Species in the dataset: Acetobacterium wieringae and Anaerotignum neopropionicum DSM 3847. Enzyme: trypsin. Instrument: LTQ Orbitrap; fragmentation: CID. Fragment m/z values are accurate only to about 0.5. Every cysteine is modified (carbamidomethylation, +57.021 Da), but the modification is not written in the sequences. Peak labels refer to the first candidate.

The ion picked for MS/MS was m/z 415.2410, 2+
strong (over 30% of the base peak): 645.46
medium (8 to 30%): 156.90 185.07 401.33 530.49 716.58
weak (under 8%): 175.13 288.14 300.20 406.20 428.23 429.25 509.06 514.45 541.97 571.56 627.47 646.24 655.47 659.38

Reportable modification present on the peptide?
Nope.

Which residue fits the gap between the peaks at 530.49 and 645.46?
Gap 114.97: aspartate (D), residue mass 115.03.

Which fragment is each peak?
{"175.13": "y1 +R", "288.14": "y2 +I", "401.33": "y3 +I", "530.49": "y4 +E", "645.46": "y5 +D", "716.58": "y6 +A", "185.07": "b2 +IA", "300.20": "b3 +D", "429.25": "b4 +E", "655.47": "b6 +II", "156.90": "a2 or y1-H2O", "406.20": "precursor-H2O²⁺"}

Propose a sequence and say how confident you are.
IADEIIR 95%; IADEILR 5%
The sequence fits with Ile and with Leu.

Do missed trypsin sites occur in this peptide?
No missed sites.

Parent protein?
Protein-glutamate methylesterase/protein-glutamine glutaminase (cheB_1, A0A1F2PG13, Acetobacterium wieringae), residues 333 to 339; the same sequence is also encoded elsewhere (other genes: 2).